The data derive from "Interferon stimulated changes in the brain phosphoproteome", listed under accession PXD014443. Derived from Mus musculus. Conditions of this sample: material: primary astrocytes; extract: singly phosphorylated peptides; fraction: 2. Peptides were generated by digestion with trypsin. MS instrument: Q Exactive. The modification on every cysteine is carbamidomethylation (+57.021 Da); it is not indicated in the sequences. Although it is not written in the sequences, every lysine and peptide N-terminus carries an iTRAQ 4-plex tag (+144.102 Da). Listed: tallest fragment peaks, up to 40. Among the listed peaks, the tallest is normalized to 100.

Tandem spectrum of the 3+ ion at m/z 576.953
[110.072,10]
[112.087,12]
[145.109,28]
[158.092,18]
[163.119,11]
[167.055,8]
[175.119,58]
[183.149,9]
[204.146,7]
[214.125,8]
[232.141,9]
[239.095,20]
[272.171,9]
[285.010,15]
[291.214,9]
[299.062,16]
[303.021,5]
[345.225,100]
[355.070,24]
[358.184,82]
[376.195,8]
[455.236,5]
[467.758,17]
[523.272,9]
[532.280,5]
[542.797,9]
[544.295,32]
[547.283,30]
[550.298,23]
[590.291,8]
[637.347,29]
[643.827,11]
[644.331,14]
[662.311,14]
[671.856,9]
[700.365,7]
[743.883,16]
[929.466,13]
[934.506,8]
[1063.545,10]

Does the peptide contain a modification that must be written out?
Yes. The peptide carries the following: phosphorylation on S3.

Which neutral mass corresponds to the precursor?
The value is 1727.837 Da, the product of (m/z − 1.00728) and 3.

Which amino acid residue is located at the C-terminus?
Residue: arginine (R).

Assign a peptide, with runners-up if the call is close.
SGS[Phospho]PLEKDSDGLR
Chance of being right: 0.99
Other contenders: -

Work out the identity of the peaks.
112.09 imm R-NH3; 145.11 cleaved tag; 158.09 y1-NH3+; 175.12 y1+; 204.15 a1+; 232.14 b1+; 345.23 y3+; 358.18 b3-H3PO4+; 455.24 b4-H3PO4+; 467.76 y7++; 523.27 y8-H2O++; 532.28 y8++; 542.80 b8-H3PO4++; 544.30 prec-H3PO4+++; 547.28 y5+; 590.29 int KDSD; 637.35 y10++; 643.83 b10-H3PO4++; 644.33 b10-H3PO4++ isotope; 662.31 y6+; 671.86 y11-H3PO4++; 700.37 y12-H3PO4++; 934.51 y7+; 1063.55 y8+